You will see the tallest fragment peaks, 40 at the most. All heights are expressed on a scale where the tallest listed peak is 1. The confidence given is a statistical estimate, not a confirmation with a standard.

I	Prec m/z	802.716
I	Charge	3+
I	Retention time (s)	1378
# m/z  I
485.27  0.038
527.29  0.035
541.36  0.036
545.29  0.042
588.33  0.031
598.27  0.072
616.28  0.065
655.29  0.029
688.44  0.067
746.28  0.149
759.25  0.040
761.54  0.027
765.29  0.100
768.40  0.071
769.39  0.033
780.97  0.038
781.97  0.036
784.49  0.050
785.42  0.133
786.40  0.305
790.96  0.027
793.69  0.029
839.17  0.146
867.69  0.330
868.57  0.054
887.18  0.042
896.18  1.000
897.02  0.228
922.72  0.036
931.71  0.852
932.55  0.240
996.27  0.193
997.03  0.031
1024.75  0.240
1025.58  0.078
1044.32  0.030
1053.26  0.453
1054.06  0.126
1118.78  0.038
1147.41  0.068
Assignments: 932.55 = y8, 839.17 = y18++, 867.69 = y19++ +G, 931.71 = y21++ +AG, 996.27 = y22++ +E, 1024.75 = y23++ +G, 1053.26 = y24++ +G, 1118.78 = y25++ +M, 746.28 = y25+++, 765.29 = y26+++ +G, 545.29 = b6, 527.29 = b6-H2O, 655.29 = b8-H2O, 588.33 = a7, 896.18 = y20++ or b22++
Putative peptide: IGMGGEAGGGGSAAAATSAQSTSERPK [90%]
Modifications: none; Elemental formula: C95H160N32O39S; Explained intensity: 69%; Cleavages seen: 9 of 26; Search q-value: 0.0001; Protein: Uncharacterized protein (CHLRE_09g402602v5, A0A2K3DCQ7); Residues: 1386-1412; Species: Chlamydomonas reinhardtii; Order taken from the database: A7-G8, G10-A19, Q20-K27

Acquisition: The sample was sourced from Chlamydomonas reinhardtii. Experimental condition: run type: fraction series; material: whole cells; fraction: 50. The digest was prepared with trypsin. Tandem mass spectra were obtained by CID. Fragment tolerance: 0.5 m/z.